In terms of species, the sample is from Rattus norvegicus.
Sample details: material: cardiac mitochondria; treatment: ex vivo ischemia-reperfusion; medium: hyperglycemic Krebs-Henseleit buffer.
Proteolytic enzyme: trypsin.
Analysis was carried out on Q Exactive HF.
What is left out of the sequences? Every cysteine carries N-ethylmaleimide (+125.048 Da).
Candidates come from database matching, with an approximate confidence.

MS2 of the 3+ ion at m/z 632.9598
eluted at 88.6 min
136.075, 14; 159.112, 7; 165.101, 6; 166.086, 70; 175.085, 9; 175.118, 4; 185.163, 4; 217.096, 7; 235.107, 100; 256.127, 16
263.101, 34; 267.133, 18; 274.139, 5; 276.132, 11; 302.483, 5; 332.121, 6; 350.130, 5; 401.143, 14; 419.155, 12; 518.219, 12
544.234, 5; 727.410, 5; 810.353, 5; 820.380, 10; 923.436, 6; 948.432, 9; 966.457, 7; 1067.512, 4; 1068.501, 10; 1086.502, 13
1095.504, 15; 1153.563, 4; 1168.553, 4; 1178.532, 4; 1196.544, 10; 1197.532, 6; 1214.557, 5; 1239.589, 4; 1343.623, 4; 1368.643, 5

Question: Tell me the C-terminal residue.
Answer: F, that is, phenylalanine.

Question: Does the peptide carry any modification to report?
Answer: None to report.

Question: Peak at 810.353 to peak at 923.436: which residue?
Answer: Subtraction gives 113.083, which matches the residue mass of leucine or isoleucine (L/I) (113.084).

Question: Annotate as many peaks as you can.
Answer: 136.075 (Imm-Y) | 166.086 (y1) | 235.107 (a2) | 256.127 (int(SSV-H2O)) | 263.101 (b2) | 267.133 (y2) | 274.139 (int(SSV)) | 276.132 (int(FQ)) | 332.121 (b3-H2O) | 350.130 (b3) | 419.155 (b4-H2O) | 518.219 (b5-H2O) | 544.234 (int(REEE)) | 810.353 (y6) | 923.436 (y7) | 1068.501 (y8-H2O) | 1086.502 (y8) | 1196.544 (y9-H2O) | 1197.532 (y9-NH3) | 1214.557 (y9) | 1343.623 (y10-H2O)

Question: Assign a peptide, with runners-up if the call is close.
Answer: DFSSVFQYLREEETF
Posterior probability: 99%

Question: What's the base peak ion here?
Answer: For m/z 235.107, the assignment is a2: the first 2 residues (DF), charge 1+, minus CO.

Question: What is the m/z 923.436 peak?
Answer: m/z 923.436 is assigned as y7, that is, the last 7 residues (LREEETF), charge 1+.

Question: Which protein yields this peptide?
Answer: 3-hydroxyisobutyrate dehydrogenase, mitochondrial (Hibadh, P29266), residues 321 to 335.